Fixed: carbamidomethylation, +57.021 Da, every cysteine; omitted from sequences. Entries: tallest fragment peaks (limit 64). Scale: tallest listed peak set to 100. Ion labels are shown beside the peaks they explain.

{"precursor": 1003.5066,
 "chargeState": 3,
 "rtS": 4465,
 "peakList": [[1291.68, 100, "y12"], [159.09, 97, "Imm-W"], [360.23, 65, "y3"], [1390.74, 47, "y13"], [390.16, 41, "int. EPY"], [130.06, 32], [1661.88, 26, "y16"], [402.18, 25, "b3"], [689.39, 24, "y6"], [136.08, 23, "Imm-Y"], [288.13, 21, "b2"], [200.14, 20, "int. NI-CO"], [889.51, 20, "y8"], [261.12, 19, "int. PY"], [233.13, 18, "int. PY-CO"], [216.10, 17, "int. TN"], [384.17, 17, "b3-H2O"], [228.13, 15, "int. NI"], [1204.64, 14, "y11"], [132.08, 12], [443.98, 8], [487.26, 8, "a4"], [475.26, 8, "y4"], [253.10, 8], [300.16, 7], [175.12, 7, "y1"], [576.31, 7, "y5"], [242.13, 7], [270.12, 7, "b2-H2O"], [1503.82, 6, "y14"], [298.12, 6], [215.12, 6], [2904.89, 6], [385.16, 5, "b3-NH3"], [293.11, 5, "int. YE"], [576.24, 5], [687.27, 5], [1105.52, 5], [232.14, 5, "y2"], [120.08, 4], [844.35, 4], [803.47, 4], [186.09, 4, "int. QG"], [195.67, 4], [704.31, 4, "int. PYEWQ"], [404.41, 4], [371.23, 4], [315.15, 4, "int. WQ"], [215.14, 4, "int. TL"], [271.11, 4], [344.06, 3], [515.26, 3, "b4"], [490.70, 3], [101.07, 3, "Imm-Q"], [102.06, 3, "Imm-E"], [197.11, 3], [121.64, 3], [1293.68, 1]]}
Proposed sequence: WTNIEPYEWQGTLVSSDLSILTDKGR (99%)
Elemental formula: C135H206N34O44
Theoretical neutral mass: 3007.4927 Da
Share of listed intensity explained: 82%
Bonds covered: 15 of 25
Order not shown by the fragments: W1-T2, E5-Q10, G11-T12, S16-L18, S19-I20

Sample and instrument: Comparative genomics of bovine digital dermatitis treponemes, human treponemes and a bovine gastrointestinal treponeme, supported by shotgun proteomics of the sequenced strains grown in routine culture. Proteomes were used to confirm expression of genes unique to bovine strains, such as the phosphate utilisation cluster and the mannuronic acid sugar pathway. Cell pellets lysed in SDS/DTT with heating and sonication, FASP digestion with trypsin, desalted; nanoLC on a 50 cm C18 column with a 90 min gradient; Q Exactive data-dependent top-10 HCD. Recorded for this sample: material: cell pellet. enzyme=trypsin. Note that the instrument was Q Exactive.